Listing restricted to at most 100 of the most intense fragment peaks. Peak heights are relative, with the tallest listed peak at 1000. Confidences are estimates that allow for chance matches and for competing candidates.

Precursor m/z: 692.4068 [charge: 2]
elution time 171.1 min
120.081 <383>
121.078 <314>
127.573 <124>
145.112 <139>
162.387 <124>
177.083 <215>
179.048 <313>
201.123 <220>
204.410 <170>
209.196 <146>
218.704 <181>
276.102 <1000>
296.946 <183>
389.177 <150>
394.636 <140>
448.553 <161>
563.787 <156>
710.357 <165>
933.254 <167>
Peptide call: VTLKPLIPVFPC[+57.0215]
Confidence: fair, 65%
Alternative assignments: none
Assigned peaks: {"120.081": "imm(F)", "179.048": "y1+", "201.123": "b2+", "276.102": "y2+"}

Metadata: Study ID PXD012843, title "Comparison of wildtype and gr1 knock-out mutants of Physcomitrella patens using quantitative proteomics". The biological material was derived from Physcomitrium patens. Sample conditions: material: protonema; treatment: high light; time: 1 h; mixed genotypes: wild type background (plastid roGFP2 sensor line) and gr1 knockout. The protein sample was treated with trypsin for digestion. Spectra were recorded on Q Exactive using HCD fragmentation.